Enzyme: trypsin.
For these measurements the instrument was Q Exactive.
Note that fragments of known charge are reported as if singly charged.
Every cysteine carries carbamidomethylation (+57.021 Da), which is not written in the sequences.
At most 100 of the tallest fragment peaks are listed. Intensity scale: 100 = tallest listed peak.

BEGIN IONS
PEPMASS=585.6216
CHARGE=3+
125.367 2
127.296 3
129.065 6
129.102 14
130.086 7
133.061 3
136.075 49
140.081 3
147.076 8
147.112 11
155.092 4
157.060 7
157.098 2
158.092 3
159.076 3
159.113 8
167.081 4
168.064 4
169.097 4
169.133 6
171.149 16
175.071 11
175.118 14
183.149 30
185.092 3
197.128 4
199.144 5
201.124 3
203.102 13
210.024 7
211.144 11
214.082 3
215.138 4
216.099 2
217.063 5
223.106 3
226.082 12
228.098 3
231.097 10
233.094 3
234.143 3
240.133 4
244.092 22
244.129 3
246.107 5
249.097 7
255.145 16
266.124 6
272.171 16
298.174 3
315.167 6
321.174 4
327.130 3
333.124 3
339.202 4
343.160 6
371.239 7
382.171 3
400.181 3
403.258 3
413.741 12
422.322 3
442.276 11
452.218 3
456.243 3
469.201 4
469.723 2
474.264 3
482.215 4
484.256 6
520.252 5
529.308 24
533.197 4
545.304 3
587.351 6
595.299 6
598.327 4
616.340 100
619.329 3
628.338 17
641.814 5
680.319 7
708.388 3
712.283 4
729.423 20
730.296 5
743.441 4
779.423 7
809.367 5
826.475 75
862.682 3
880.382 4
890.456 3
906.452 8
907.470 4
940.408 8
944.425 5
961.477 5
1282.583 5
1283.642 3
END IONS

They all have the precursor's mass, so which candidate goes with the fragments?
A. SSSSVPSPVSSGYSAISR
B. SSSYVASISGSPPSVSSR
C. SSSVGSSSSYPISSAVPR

Choose C, SSSVGSSSSYPISSAVPR.

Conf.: firm, 99%
Peak annotations:
129.102  VG-28 internal
136.075  Imm-Y
147.076  a2
157.060  b2-18
157.098  VG internal
158.092  y1-17
159.076  SA internal
169.133  VP-28 internal
175.071  b2
175.118  y1
183.149  PI-28 internal
197.128  VP internal
201.124  IS internal
211.144  PI internal
228.098  SSA-18 internal
244.092  b3-18
244.129  SVG internal
246.107  SSA internal
255.145  y2-17
272.171  y2
298.174  PIS internal
343.160  b4-18
371.239  y3
400.181  b5-18
413.741  y8^2
442.276  y4
456.243  PISSA internal
529.308  y5
598.327  y6-18
616.340  y6
729.423  y7
826.475  y8